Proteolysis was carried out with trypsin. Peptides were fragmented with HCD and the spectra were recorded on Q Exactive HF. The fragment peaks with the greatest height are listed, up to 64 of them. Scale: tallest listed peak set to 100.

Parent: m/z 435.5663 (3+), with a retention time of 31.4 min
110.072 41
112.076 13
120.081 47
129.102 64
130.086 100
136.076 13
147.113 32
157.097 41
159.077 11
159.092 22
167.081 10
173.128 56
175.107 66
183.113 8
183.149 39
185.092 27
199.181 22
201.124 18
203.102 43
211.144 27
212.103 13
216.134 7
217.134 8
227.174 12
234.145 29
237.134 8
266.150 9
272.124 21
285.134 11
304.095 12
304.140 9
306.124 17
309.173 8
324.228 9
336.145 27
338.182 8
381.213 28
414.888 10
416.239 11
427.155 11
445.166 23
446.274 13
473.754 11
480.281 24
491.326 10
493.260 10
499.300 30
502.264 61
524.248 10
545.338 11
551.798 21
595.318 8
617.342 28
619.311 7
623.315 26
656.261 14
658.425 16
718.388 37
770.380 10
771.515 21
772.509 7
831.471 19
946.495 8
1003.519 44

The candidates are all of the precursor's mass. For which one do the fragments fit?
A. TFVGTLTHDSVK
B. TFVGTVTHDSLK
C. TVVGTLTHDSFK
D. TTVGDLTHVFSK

Option D, TTVGDLTHVFSK. The matched b and y ions number 1 for A, 1 for B, 3 for C and 15 for D.

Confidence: 99%
Assigned peaks:
147.113	y1
234.145	y2
381.213	y3
480.281	y4
617.342	y5
309.173	y5++
718.388	y6
831.471	y7
416.239	y7++
946.495	y8
473.754	y8++
1003.519	y9
502.264	y9++
551.798	y10++
203.102	b2
129.102	y1-H2O
130.086	y1-NH3
216.134	y2-H2O
493.260	y9-H2O++
185.092	b2-H2O
175.107	a2
157.097	VG internal
173.128	TV-CO internal
183.113	TV-H2O internal
201.124	TV internal
237.134	HV internal
272.124	VGD internal
338.182	THV internal
110.072	H immonium
120.081	F immonium